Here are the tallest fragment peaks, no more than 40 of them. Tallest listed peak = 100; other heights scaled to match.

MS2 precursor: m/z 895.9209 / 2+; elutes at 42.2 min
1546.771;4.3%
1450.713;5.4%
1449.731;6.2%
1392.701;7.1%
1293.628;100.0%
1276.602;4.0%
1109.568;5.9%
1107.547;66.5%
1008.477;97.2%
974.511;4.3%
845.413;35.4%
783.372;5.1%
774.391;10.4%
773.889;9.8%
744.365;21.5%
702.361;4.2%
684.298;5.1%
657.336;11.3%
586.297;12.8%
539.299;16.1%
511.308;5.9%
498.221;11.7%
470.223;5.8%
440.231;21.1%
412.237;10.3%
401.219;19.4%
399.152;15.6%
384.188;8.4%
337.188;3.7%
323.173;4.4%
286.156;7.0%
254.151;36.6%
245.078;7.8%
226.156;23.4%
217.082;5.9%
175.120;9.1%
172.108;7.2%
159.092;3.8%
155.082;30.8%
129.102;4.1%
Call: DEPGVWVYTSAGQPER, near certain, 99%
Modified residues: none
Theoretical neutral mass: 1789.8271 Da
Precursor error: +0.1 ppm
Backbone bonds with an ion: 11 of 15
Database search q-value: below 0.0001
Observed mass: 1789.827 Da
Order not fixed by the main ion series: D1-E2, P3-G4, G12-Q13, P14-E15
Fragment ions: 155.082 is PG internal; 159.092 is imm. W; 175.120 is y1; 217.082 is a2; 245.078 is b2; 254.151 is PGV internal; 286.156 is y2-H2O; 384.188 is y3-NH3; 399.152 is b4; 401.219 is y3; 440.231 is PGVW internal; 470.223 is a5; 498.221 is b5; 539.299 is PGVWV internal; 586.297 is y5; 657.336 is y6; 684.298 is b6; 702.361 is PGVWVY internal; 744.365 is y7; 773.889 is y14++; 774.391 is y14++ iso1; 783.372 is b7; 845.413 is y8; 1008.477 is y9; 1107.547 is y10; 1276.602 is y11-NH3; 1293.628 is y11; 1392.701 is y12; 1546.771 is y14

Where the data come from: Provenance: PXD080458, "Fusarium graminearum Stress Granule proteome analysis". The sample derives from Fusarium graminearum. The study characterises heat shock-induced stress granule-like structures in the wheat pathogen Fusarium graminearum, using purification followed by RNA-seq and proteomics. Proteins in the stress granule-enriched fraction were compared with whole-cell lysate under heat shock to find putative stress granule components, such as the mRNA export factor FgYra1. The sample: extract: stress granule-enriched fraction. Digest: trypsin. MS instrument: Q Exactive.